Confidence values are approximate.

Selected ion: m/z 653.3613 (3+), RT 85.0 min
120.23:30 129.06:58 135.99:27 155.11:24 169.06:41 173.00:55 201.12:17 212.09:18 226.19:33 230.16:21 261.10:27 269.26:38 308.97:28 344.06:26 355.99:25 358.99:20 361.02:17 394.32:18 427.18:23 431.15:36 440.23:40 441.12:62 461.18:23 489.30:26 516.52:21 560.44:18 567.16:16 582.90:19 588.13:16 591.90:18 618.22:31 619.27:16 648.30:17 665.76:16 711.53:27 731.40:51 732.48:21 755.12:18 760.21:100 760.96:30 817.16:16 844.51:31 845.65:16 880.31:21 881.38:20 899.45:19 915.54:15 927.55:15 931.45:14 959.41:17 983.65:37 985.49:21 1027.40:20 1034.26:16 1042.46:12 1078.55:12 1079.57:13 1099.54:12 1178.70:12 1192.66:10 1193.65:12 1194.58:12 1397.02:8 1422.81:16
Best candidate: PGATLPPMDFSILETKLK
Probability: 99%
Could also be: -
Modifications: none; Calculated mass: 1957.0594 Da; Error: +1.3 ppm; Bonds covered: 11 of 17; Source protein: Pyruvate carboxylase (LOC108715122, A0A1L8GCZ4); Residues: 978-995; Neutral mass: 1957.062 Da; Residues the ladder does not order: P1-G2, T4-L5, P7-M8, T15-K18
Peak identities: y13(2+) = 760.21; b9(2+) = 441.12; y1-H2O = 129.06; y6 = 731.40; b5 = 440.23; b6(2+) = 269.26; b3 = 226.19; y5 = 618.22; y7 = 844.51; imm(F) = 120.23; y12(2+) = 711.53; y4 = 489.30; b2 = 155.11; y6+i = 732.48; b9 = 880.31; b10 = 1027.40; y5+i = 619.27; y7+i = 845.65; y8 or y17(2+) = 931.45; y9 = 1078.55; y10 = 1193.65

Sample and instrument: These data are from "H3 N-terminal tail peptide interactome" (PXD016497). The sample originates from Xenopus laevis. Conditions of this sample: material: egg extract; extract: biotinylated H3.3 N-terminal tail peptide pull-down, streptavidin beads. The protease here was trypsin. Mass spectrometer Orbitrap Fusion, fragmentation HCD. MS2 resolution: low (0.5 m/z tolerance).